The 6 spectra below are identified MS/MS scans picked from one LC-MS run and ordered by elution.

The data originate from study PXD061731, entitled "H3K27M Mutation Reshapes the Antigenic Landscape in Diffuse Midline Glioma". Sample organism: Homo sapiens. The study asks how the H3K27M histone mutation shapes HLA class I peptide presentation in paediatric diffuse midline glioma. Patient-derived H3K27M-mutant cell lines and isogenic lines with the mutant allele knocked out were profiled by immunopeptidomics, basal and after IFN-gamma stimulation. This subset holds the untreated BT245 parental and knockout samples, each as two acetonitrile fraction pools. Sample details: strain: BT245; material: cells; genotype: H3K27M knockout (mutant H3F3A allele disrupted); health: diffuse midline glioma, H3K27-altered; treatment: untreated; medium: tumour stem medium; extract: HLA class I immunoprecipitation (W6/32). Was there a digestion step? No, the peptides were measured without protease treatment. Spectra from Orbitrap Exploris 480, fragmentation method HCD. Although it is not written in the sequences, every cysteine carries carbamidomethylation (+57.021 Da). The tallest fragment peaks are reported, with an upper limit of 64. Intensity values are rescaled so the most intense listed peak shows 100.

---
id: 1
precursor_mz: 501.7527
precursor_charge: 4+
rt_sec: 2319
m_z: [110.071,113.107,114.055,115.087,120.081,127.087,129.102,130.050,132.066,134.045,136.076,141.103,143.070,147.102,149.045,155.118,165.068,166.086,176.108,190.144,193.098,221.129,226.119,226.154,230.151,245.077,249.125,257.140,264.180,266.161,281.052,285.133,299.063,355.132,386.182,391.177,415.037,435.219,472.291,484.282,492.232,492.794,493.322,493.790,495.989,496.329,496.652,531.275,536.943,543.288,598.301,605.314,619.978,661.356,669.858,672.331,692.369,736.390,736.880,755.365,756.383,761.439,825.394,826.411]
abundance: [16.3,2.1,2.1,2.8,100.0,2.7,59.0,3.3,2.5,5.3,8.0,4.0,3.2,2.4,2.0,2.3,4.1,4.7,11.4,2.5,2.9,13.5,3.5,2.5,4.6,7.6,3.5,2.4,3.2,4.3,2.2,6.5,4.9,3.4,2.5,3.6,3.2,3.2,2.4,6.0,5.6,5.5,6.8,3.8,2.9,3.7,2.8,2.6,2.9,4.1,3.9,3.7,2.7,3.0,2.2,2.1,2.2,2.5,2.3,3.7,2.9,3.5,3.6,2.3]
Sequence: FTFHKFAGDKGYLTKED (near certain, 99%)
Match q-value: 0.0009
Precursor neutral mass: 2002.982 Da
Fragment matches: imm. F 120.081 | imm. H 110.071 | a2+ 221.129 | imm. Y 136.076 | y2-H2O+ 245.077 | internal FH 285.133 | y4+ 492.232 | y1+ 134.045 | internal TK 230.151 | internal HK 266.161 | y5+ 605.314 | y3+ 391.177 | y7+ 825.394 | b2+ 249.125 | b5+ 661.356 | y14+++ 536.943 | internal TFH 386.182 | internal FH-CO 257.140 | y12++ 672.331

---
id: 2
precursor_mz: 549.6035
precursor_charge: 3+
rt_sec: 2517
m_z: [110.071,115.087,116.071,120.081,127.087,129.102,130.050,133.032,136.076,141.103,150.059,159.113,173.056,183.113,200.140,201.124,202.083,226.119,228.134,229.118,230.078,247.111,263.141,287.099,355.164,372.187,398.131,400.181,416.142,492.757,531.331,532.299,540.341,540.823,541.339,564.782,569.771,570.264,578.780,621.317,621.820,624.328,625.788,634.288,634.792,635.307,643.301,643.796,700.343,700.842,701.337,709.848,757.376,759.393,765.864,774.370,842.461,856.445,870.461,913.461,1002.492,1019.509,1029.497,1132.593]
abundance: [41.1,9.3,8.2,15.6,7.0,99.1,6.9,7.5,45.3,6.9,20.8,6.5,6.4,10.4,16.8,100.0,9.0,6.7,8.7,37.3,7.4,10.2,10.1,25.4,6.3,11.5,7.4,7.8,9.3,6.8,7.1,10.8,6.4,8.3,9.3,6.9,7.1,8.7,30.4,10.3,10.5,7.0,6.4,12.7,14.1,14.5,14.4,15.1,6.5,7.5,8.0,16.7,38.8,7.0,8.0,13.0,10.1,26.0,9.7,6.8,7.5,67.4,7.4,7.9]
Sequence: VEGDNIYVRHSNLM (near certain, 99%)
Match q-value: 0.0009
Precursor neutral mass: 1645.789 Da
Fragment matches: a2+ 201.124 | y8+ 1019.509 | imm. Y 136.076 | imm. H 110.071 | y6+ 757.376 | b2+ 229.118 | y7+ 856.445 | internal GDN 287.099 | y1+ 150.059 | internal NI-CO 200.140 | y12++ 709.848 | y13++ 774.370 | y2+ 263.141 | internal EGDN 416.142 | internal SN 202.083 | internal NI 228.134 | y12-NH3++ 701.337 | y9+ 1132.593 | internal GDNI 400.181 | y8-NH3+ 1002.492 | y12-H2O++ 700.842 | b9-NH3+ 1029.497 | internal DN 230.078 | internal GD 173.056

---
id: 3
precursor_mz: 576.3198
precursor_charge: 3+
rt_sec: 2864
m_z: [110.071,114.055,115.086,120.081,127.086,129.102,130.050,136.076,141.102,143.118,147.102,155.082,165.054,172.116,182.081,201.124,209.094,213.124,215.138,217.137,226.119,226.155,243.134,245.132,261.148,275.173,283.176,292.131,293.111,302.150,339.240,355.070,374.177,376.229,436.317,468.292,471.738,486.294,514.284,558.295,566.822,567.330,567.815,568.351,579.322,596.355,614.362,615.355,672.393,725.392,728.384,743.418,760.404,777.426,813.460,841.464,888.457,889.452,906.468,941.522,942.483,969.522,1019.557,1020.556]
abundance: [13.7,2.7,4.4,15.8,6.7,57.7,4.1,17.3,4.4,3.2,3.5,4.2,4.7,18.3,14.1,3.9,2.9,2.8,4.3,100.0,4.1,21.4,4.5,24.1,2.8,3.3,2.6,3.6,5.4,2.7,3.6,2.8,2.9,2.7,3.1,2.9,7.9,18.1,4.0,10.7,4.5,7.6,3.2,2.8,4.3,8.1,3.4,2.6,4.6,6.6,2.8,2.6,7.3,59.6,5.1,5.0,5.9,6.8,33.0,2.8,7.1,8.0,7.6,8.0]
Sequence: GPKIKGDMDISVPKLE (very likely, 90%)
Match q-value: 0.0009
Precursor neutral mass: 1725.938 Da
Fragment matches: y4+ 486.294 | b9++ 471.738 | b9+ 942.483 | a2+ 127.086 | b14-NH3++ 725.392 | y6+ 672.393 | y2-H2O+ 243.134 | b2+ 155.082 | y1-H2O+ 130.050 | y2+ 261.148 | b3+ 283.176

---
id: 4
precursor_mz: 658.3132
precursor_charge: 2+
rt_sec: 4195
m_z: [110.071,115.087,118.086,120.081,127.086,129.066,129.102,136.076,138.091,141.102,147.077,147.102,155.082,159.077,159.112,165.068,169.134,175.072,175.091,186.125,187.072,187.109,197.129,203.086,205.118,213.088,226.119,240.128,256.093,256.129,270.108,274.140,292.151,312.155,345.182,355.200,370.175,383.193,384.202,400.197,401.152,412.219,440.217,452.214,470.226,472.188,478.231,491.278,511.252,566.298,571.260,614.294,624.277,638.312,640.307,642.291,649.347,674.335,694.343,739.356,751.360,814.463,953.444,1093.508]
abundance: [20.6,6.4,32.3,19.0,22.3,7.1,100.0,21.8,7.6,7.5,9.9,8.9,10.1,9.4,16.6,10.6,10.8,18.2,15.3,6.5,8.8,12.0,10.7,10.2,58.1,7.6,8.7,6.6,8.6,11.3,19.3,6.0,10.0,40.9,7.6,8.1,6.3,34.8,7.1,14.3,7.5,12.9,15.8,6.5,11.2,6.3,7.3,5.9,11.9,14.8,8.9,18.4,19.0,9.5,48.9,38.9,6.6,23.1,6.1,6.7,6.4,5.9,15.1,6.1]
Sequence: AMGPDGLPVDASSV (near certain, 99%)
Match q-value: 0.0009
Precursor neutral mass: 1314.612 Da
Fragment matches: y2+ 205.118 | internal PVD 312.155 | b7+ 642.291 | internal PDGL 383.193 | y1+ 118.086 | y7+ 674.335 | internal GPD 270.108 | b7-H2O+ 624.277 | a2+ 175.091 | b10+ 953.444 | y2-H2O+ 187.109 | internal PVDAS 470.226 | b2+ 203.086 | y3+ 292.151 | y4-H2O+ 345.182 | internal MGPD 401.152 | b8+ 739.356 | b5+ 472.188 | b12-H2O+ 1093.508 | y3-H2O+ 274.140

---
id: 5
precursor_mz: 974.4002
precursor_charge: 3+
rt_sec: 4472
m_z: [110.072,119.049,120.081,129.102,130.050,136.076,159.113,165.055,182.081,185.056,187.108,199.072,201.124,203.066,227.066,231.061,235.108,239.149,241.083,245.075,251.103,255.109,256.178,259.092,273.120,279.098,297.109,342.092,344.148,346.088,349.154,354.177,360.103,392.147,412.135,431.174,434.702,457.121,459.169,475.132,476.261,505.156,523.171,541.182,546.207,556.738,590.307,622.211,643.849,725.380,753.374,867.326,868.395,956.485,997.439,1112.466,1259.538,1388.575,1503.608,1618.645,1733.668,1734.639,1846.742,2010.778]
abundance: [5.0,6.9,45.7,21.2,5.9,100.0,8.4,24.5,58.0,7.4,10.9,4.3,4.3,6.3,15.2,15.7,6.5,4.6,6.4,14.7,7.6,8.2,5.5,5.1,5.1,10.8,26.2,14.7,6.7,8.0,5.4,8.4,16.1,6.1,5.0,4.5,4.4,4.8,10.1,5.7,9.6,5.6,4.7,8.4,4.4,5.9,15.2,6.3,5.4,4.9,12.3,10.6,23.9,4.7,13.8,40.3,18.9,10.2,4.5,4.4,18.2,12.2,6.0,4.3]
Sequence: VRGYNYDEDFEDDDLYGQSVEDDY (very likely, 90%)
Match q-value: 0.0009
Precursor neutral mass: 2920.179 Da
Fragment matches: imm. Y 136.076 | y1+ 182.081 | b2-NH3++ 120.081 | b9+ 1112.466 | y2+ 297.109 | b7+ 868.395 | b10+ 1259.538 | b14+ 1733.668 | internal DED 360.103 | internal DD 231.061 | b5+ 590.307 | internal DE-H2O 227.066 | internal DE 245.075 | internal DED-H2O 342.092 | b8+ 997.439 | b6+ 753.374 | internal SV 187.108 | y2-H2O+ 279.098 | b14++ 867.326 | b11+ 1388.575 | b4+ 476.261 | y4+ 541.182 | internal SV-CO 159.113 | internal GQS-H2O 255.109 | internal DDD 346.088 | internal DDL 344.148 | internal DD-CO 203.066 | internal EDF 392.147 | b15+ 1846.742 | b9++ 556.738 | internal EDDD 475.132 | b2+ 256.178 | internal YGQ 349.154 | internal GQS 273.120 | y3+ 412.135 | a6+ 725.380 | y4-H2O+ 523.171 | b2-NH3+ 239.149 | b12+ 1503.608 | b13+ 1618.645 | b7++ 434.702

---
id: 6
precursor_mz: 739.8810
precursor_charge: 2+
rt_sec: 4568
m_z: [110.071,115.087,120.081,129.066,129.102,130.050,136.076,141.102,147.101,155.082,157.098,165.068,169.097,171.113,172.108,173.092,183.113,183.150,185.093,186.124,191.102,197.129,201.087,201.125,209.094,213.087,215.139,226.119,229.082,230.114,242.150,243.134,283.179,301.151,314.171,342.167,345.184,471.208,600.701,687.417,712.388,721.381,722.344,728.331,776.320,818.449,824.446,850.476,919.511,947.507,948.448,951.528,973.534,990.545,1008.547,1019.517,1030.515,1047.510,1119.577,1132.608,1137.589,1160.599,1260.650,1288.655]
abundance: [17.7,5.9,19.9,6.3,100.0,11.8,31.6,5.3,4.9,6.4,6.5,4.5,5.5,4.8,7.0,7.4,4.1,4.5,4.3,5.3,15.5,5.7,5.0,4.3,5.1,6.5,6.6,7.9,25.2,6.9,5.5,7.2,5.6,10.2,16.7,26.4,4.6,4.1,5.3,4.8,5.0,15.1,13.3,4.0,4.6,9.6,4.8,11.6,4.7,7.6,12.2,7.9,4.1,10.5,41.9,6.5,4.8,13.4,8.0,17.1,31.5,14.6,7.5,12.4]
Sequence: [+42.0106]-GEIEGTYRVLQTA (near certain, 99%)
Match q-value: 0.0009
Precursor neutral mass: 1477.747 Da
Fragment matches: y9+ 1008.547 | imm. Y 136.076 | y10+ 1137.589 | b3+ 342.167 | b2+ 229.082 | a3+ 314.171 | y2+ 191.102 | b10+ 1160.599 | b9+ 1047.510 | b11+ 1288.655 | b8+ 948.448 | y7+ 850.476 | y9-H2O+ 990.545 | y3-H2O+ 301.151 | y10-H2O+ 1119.577 | y8+ 951.528 | a11+ 1260.650 | y2-H2O+ 173.092 | internal EI 243.134 | internal QT 230.114 | internal EI-CO 215.139 | a9+ 1019.517 | internal LQ 242.150 | a2+ 201.087 | y6+ 687.417 | b4+ 471.208